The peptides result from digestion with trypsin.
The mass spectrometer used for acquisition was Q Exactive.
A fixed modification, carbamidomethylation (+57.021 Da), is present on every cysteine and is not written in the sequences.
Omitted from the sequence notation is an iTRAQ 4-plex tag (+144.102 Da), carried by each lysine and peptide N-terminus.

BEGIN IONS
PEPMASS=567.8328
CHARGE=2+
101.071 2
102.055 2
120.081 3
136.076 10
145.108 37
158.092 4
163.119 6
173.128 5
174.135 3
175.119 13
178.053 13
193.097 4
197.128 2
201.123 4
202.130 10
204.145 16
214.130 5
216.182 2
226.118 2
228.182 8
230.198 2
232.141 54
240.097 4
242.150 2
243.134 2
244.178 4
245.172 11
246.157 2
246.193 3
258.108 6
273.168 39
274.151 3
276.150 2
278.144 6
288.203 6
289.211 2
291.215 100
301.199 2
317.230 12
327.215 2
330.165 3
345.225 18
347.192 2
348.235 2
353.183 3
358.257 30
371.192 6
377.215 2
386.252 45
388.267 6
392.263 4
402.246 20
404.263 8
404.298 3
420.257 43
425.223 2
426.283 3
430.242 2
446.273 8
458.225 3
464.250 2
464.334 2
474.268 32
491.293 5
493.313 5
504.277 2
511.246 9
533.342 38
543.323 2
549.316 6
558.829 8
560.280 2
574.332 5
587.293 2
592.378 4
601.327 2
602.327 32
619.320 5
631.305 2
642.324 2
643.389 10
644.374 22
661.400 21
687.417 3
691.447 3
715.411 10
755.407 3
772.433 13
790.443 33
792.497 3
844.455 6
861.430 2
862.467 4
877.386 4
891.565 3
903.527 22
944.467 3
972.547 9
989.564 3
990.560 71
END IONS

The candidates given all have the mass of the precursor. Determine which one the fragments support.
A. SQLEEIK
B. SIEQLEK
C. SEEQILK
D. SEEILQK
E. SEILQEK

B, sequence SIEQLEK.

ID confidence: near certain
Explained peaks: 291.22 = y1, 232.14 = b1, 420.26 = y2, 533.34 = y3, 145.11 = cleaved tag, 790.44 = y5, 474.27 = b3, 602.33 = b4, 644.37 = y4-NH3, 903.53 = y6, 661.40 = y4, 402.25 = y2-H2O, 345.23 = b2, 204.15 = a1, 772.43 = y5-H2O, 317.23 = a2, 715.41 = b5, 643.39 = y4-H2O, 558.83 = precursor-H2O²⁺, 446.27 = a3, 371.19 = internal IEQ, 844.46 = b6, 258.11 = internal EQ, 574.33 = a4, 240.10 = internal EQ-H2O, 353.18 = internal IEQ-H2O, 687.42 = a5, 242.15 = internal QL, 243.13 = internal IE, 327.22 = b2-H2O, 102.06 = E immonium, 101.07 = Q immonium